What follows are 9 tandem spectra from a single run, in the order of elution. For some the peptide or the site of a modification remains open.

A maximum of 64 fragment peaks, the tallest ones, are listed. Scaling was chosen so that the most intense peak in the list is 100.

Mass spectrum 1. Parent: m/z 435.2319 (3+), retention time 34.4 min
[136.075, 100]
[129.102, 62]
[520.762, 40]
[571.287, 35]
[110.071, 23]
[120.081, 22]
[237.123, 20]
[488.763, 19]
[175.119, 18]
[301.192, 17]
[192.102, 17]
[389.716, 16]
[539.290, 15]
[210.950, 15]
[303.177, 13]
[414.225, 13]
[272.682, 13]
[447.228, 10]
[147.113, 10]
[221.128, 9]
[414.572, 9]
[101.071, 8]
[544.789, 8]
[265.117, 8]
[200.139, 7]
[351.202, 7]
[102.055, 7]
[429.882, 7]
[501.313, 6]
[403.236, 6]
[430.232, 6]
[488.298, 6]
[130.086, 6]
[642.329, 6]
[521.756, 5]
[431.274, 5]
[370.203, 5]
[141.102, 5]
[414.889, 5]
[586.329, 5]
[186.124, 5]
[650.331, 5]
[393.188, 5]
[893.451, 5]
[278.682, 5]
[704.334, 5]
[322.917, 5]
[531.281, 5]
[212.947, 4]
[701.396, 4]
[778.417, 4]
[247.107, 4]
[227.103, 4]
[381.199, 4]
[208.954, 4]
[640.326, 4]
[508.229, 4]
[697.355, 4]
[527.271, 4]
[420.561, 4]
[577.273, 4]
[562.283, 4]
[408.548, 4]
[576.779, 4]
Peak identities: -
Top candidate: unidentified

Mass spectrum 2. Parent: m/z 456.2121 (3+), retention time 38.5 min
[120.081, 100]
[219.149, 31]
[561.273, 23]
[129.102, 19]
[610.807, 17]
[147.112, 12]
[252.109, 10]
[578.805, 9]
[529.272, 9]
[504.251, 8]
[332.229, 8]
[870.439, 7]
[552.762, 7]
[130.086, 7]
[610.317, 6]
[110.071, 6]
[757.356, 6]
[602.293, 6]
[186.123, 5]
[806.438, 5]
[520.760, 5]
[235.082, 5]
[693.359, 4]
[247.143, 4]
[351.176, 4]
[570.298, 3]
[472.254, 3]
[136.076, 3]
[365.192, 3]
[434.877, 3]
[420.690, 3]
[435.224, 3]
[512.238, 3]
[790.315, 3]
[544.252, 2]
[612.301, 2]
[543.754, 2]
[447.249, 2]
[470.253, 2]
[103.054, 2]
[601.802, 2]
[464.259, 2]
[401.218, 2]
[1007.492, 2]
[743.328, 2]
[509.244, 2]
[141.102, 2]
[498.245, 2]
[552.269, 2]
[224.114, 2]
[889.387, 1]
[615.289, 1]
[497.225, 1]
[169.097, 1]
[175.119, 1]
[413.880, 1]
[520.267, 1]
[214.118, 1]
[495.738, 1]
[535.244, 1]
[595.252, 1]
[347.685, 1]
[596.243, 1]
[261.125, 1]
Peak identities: -
Top candidate: none found
Seems to contain ions of: FVNHLM(+15.99)YDGKK, charge 3, m/z 456.56; its peaks: 147.112 -> y1 | 247.143 -> b2 | 332.229 -> y3 | 498.245 -> b4 | 610.317 -> y5 | 757.356 -> y6 | 870.439 -> y7 | 1007.492 -> y8

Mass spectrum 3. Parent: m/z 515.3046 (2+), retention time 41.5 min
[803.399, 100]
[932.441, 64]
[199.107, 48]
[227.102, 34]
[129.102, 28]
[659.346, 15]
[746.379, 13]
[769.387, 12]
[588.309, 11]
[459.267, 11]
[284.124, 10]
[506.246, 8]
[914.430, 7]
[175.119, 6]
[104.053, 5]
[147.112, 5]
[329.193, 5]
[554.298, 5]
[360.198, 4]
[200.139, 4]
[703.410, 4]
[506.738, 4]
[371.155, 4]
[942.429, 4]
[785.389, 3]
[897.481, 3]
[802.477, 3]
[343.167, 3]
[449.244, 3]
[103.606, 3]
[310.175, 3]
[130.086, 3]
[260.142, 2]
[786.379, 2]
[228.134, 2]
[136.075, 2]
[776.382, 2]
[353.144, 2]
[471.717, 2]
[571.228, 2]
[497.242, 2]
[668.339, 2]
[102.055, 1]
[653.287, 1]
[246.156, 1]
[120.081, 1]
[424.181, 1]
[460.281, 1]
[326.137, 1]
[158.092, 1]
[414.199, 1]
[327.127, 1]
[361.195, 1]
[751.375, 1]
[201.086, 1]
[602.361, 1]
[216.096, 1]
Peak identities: -
Top candidate: no reliable match

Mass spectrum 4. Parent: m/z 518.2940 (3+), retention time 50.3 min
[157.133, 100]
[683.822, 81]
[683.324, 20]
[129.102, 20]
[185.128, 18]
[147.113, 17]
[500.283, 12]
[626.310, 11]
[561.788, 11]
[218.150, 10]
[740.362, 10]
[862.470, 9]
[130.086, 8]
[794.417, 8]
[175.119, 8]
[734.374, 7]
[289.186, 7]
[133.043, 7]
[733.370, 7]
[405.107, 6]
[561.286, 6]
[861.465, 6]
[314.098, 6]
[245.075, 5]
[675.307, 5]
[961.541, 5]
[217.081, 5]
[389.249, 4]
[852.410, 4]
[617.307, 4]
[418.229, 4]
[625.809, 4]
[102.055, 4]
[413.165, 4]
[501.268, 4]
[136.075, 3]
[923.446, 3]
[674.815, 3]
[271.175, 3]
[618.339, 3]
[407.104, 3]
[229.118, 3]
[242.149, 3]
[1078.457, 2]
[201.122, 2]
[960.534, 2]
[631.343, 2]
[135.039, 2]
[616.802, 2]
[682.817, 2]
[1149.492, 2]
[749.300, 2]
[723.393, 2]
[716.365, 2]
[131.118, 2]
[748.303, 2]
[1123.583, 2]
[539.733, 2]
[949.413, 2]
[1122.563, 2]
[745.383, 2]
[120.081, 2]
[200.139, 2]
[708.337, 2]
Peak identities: -
Top candidate: no peptide assigned
Seems to contain ions of: AIDEC(+57.02)VKDTVEAAK, charge 3, m/z 516.92; its peaks: 147.113 -> y1 | 185.128 -> b2 | 218.150 -> y2 | 289.186 -> y3 | 418.229 -> y4 | 733.370 -> y7 | 861.465 -> y8 | 960.534 -> y9

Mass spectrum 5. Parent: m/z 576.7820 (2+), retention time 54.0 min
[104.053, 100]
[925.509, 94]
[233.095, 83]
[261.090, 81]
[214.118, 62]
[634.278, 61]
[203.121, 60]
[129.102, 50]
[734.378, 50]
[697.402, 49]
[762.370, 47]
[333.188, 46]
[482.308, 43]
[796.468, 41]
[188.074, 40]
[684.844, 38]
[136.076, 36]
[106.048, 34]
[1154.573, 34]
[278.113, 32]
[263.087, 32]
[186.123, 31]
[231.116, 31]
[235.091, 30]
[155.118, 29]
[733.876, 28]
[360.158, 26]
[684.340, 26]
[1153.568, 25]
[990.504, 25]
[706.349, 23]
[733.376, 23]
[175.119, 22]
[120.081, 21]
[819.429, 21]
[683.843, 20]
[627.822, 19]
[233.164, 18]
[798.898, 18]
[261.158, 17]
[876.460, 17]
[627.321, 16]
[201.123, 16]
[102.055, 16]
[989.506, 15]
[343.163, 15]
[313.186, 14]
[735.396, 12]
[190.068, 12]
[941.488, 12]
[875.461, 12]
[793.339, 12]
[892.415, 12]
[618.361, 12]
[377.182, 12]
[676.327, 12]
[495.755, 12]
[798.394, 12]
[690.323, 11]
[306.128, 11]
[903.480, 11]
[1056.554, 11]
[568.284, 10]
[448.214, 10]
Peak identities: -
Top candidate: unassigned
Seems to contain ions of: MEVNVYNIKGEDTGR, charge 3, m/z 575.61; its peaks: 175.119 -> y1 | 261.090 -> b2 | 333.188 -> y3 | 360.158 -> b3 | 448.214 -> y4 | 634.278 -> y6 | 762.370 -> y7 | 875.461 -> y8 | 989.506 -> y9

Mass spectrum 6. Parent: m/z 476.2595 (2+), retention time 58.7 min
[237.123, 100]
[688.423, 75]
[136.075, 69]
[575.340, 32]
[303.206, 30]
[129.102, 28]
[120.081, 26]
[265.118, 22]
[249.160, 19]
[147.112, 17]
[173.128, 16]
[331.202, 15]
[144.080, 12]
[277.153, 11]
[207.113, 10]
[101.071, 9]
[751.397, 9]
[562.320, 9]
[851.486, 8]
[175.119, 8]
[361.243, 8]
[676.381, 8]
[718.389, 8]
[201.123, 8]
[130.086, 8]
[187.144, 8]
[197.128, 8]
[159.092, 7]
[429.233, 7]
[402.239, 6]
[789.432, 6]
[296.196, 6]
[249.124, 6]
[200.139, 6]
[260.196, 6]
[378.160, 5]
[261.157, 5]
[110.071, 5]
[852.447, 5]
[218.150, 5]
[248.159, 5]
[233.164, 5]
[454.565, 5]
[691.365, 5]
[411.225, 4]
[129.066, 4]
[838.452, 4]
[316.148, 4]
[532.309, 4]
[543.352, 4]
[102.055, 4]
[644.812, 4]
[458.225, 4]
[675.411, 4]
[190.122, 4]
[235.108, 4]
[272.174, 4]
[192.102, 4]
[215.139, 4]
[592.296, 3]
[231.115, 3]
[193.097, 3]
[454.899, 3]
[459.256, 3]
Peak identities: 147.112 -> y1 +K | 261.157 -> y2 +N | 751.397 -> y6 | 201.123 -> b2 +TV | 316.148 -> b3 +D | 592.296 -> b5 +YI | 691.365 -> b6 +V | 129.102 -> y1-H2O | 130.086 -> y1-NH3 | 173.128 -> a2 | 136.075 -> immonium Y
Top candidate: TVDYIVNK (confidence 70%)

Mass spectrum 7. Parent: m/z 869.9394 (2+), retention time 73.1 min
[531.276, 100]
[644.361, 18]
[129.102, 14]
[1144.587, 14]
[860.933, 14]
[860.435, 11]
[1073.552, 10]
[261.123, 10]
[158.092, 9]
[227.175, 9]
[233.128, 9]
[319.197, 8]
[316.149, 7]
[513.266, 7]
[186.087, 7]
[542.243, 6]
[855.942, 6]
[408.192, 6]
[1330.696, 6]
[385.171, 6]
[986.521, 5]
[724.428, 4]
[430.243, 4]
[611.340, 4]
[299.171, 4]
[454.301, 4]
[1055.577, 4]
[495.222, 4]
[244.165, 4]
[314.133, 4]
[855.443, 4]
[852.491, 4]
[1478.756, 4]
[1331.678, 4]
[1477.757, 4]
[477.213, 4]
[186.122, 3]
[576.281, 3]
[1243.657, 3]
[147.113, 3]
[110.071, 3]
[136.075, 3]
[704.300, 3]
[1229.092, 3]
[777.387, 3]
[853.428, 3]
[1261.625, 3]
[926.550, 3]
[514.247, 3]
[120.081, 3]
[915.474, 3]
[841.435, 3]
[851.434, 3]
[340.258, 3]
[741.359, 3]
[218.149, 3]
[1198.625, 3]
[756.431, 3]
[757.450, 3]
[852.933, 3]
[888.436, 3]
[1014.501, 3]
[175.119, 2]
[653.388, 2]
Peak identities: -
Top candidate: unknown

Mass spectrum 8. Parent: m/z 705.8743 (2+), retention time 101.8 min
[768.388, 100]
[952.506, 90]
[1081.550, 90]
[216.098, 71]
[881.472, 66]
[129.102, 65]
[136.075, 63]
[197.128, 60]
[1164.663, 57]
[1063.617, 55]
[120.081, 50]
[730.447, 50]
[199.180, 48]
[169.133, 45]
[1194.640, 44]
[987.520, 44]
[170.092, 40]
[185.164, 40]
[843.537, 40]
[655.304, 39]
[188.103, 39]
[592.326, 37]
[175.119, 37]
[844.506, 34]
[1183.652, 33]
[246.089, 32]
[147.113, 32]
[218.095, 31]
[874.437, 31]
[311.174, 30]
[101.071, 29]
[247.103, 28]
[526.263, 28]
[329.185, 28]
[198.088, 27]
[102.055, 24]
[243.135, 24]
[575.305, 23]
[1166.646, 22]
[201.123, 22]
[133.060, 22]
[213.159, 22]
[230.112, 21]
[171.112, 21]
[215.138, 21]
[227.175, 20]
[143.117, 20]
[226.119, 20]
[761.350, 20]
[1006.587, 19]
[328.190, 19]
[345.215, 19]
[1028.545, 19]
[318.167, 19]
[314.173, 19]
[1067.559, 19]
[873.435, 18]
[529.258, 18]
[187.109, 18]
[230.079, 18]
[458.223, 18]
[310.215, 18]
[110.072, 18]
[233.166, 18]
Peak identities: -
Top candidate: unidentified
Seems to contain ions of: NTLEAIIESYTR, charge 2, m/z 705.37; its peaks: 175.119 -> y1 | 216.098 -> b2 | 329.185 -> b3 | 458.223 -> b4 | 526.263 -> y4 | 529.258 -> b5 | 655.304 -> y5 | 768.388 -> y6 | 881.472 -> y7 | 952.506 -> y8 | 1081.550 -> y9 | 1194.640 -> y10

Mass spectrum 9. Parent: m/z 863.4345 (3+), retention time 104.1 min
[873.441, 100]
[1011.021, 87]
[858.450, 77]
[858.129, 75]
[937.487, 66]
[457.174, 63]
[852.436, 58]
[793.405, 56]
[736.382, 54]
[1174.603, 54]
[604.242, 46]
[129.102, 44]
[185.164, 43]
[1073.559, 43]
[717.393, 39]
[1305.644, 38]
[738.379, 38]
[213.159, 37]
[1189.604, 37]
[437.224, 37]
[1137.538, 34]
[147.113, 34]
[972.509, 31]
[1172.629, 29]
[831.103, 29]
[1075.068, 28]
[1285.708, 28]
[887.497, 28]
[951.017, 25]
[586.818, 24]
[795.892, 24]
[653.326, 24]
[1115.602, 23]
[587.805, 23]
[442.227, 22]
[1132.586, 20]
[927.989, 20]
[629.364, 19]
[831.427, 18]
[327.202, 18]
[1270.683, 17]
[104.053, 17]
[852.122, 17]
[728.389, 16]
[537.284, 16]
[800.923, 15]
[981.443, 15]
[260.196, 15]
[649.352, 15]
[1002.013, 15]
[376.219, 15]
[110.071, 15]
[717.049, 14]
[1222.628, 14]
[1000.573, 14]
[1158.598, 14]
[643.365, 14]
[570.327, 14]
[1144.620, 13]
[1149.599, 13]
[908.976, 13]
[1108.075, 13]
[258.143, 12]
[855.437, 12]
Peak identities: -
Top candidate: no peptide assigned
Seems to contain ions of: VLNDKFGILDGLMTTVHSTTATQK, charge 3, m/z 864.12; its peaks: 147.113 -> y1 | 213.159 -> b2 | 327.202 -> b3 | 376.219 -> y3 | 442.227 -> b4 | 570.327 -> b5 | 649.352 -> y6 | 717.393 -> b6 | 736.382 -> y7 | 873.441 -> y8 | 887.497 -> b8 | 972.509 -> y9 | 1073.559 -> y10 | 1115.602 -> b10 | 1172.629 -> b11 | 1174.603 -> y11 | 1285.708 -> b12 | 1305.644 -> y12

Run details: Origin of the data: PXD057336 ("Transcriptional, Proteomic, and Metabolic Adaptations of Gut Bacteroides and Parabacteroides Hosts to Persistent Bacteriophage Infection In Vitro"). Enzyme: trypsin. Spectra were recorded on Orbitrap Exploris 480 using HCD fragmentation.